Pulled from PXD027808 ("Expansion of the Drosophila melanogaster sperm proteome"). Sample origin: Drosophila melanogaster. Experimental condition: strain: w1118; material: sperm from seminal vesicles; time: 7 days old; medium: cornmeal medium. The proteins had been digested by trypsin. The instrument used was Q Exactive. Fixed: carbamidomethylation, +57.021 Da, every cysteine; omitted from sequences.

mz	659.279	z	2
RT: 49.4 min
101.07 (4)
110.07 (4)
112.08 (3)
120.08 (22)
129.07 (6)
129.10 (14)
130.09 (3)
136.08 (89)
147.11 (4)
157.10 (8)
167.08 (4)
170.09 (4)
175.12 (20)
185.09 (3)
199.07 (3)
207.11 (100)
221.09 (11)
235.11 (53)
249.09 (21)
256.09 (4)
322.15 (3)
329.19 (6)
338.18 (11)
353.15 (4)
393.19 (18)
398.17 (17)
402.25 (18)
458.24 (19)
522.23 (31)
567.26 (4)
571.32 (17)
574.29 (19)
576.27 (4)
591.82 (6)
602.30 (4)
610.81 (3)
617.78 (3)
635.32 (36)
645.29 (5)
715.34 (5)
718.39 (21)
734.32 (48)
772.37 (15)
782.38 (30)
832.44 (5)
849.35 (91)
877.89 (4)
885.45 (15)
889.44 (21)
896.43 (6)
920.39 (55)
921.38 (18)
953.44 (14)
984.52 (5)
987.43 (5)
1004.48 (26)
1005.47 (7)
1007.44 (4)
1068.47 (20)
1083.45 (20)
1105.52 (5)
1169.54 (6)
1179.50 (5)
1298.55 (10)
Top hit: SFYAN[Deamidated]CGDNIR, almost certain, 99%
Modifications: deamidation on N5 | Calculated mass: 1316.5456 Da | Bonds covered: 7 of 10 | Protein: GH14048p (anon-WO0140519.212, Q9VE97) | Residues: 75-85 | Precursor neutral mass: 1316.543 Da | Order taken from the database: S1-F2, G7-D8, N9-I10
Fragment annotation: 120.08: immonium F | 136.08: immonium Y | 175.12: y1 | 207.11: a2 | 235.11: b2 | 398.17: b3 | 402.25: y3 | 574.29: y5 | 734.32: y6 | 849.35: y7 | 920.39: y8 | 1083.45: y9